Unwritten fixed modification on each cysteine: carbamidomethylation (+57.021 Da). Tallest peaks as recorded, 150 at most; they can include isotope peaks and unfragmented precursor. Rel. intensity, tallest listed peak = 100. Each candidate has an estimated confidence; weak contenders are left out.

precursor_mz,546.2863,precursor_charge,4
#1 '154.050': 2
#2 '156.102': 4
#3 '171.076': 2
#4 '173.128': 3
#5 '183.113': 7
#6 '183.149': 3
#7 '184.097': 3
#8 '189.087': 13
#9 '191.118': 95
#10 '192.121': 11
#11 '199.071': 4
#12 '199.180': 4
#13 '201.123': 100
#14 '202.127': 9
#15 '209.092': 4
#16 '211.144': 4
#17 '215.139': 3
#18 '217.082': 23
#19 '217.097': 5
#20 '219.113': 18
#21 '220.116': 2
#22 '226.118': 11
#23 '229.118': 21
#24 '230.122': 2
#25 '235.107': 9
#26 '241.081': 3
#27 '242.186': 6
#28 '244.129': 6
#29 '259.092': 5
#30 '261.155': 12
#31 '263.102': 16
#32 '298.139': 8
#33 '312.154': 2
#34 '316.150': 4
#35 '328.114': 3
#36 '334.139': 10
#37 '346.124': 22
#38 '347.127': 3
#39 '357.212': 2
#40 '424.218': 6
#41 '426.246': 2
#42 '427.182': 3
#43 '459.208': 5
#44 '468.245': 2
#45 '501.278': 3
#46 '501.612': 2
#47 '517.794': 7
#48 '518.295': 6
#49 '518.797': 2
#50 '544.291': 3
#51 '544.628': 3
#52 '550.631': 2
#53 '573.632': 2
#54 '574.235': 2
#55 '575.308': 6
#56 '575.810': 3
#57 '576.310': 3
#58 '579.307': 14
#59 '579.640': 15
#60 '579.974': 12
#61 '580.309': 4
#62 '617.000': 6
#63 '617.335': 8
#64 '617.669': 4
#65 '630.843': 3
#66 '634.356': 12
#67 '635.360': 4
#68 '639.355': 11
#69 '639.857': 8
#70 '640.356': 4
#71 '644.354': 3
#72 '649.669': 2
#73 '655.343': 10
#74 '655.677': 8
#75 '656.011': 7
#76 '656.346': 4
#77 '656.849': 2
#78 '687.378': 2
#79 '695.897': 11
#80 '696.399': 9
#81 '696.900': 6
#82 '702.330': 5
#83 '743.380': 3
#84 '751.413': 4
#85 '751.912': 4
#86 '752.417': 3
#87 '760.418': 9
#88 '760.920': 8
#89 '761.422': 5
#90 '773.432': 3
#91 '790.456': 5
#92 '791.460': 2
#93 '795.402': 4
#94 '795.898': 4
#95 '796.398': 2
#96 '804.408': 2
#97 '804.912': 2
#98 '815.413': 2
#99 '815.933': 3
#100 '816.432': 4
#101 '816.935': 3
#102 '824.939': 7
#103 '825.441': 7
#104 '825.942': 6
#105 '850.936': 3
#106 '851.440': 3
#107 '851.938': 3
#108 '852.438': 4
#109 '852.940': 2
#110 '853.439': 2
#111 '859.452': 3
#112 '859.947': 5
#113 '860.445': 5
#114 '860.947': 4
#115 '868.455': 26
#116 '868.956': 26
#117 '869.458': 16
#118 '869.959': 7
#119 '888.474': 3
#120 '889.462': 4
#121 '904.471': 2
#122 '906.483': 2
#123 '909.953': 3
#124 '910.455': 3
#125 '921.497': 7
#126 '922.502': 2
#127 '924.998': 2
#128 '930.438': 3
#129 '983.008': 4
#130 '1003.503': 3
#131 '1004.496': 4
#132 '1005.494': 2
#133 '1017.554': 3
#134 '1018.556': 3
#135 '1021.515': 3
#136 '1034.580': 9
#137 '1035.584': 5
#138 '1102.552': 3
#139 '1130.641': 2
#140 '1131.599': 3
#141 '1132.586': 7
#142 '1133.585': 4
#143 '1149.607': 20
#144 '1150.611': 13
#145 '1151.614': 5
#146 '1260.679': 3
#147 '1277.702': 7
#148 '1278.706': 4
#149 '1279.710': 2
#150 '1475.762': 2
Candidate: AFDLSEELKDLMRPLYNK
Conf.: high, 99%
Other possibilities: n/a
Calculated mass: 2181.1140 Da
Neutral mass: 2181.116 Da
Ions assigned: 261.16 is y2, 424.22 is y3, 634.36 is y5, 790.46 is y6, 921.50 is y7, 1034.58 is y8, 517.79 is y8^2, 1149.61 is y9, 575.31 is y9^2, 1277.70 is y10, 639.36 is y10^2, 695.90 is y11^2, 760.42 is y12^2, 824.94 is y13^2, 868.46 is y14^2, 579.31 is y14^3, 925.00 is y15^2, 617.00 is y15^3, 655.34 is y16^3, 219.11 is b2, 334.14 is b3, 244.13 is y2-NH3, 617.34 is y5-NH3, 773.43 is y6-NH3, 904.47 is y7-NH3, 1017.55 is y8-NH3, 1131.60 is y9-H2O, 1132.59 is y9-NH3, 1260.68 is y10-NH3, 630.84 is y10-NH3^2, 687.38 is y11-NH3^2, 751.41 is y12-H2O^2, 815.93 is y13-H2O^2, 816.43 is y13-NH3^2, 859.45 is y14-H2O^2, 859.95 is y14-NH3^2, 191.12 is a2, 173.13 is internal LS-CO, 183.11 is internal LS-H2O, 183.15 is internal PL-CO, 189.09 is internal SE-CO, 199.07 is internal SE-H2O, 201.12 is internal LS, 211.14 is internal PL, 217.08 is internal SE, 229.12 is internal DL, 235.11 is internal FD-CO, 241.08 is internal EE-H2O, 242.19 is internal LK, 259.09 is internal EE, 263.10 is internal FD, 298.14 is internal DLS-H2O, 316.15 is internal DLS, 328.11 is internal SEE-H2O, 346.12 is internal SEE, 357.21 is internal LKD, 459.21 is internal LSEE, 192.12 is a2 13C, 202.13 is internal LS 13C, 220.12 is b2 13C, 230.12 is internal DL 13C, 347.13 is internal SEE 13C, 518.30 is y8^2 13C, 518.80 is y8^2 13C2, 575.81 is y9^2 13C, 576.31 is y9^2 13C2, 579.64 is y14^3 13C, 579.97 is y14^3 13C2, 580.31 is y14^3 13C3, 635.36 is y5 13C, 639.86 is y10^2 13C, 640.36 is y10^2 13C2, 655.68 is y16^3 13C, 656.01 is y16^3 13C2, 656.35 is y16^3 13C3, 696.40 is y11^2 13C, 696.90 is y11^2 13C2, 751.91 is y12-H2O^2 13C, 752.42 is y12-H2O^2 13C2, 760.92 is y12^2 13C, 761.42 is y12^2 13C2, 791.46 is y6 13C, 816.94 is y13-NH3^2 13C, 825.44 is y13^2 13C, 825.94 is y13^2 13C2, 860.45 is y14-NH3^2 13C, 860.95 is y14-NH3^2 13C2, 868.96 is y14^2 13C, 869.46 is y14^2 13C2, 869.96 is y14^2 13C3, 922.50 is y7 13C, 1018.56 is y8-NH3 13C, 1035.58 is y8 13C, 1133.59 is y9-NH3 13C, 1150.61 is y9 13C, 1151.61 is y9 13C2, 1278.71 is y10 13C, 1279.71 is y10 13C2

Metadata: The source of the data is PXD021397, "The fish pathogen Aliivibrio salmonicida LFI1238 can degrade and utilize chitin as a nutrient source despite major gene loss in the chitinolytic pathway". The sample was sourced from Aliivibrio salmonicida LFI1238. Sample details: strain: LFI1238; medium: minimal medium with 1% beta-chitin as sole carbon source; time: mid-exponential phase. Digestion was done with trypsin. Instrument and fragmentation method: Q Exactive, HCD.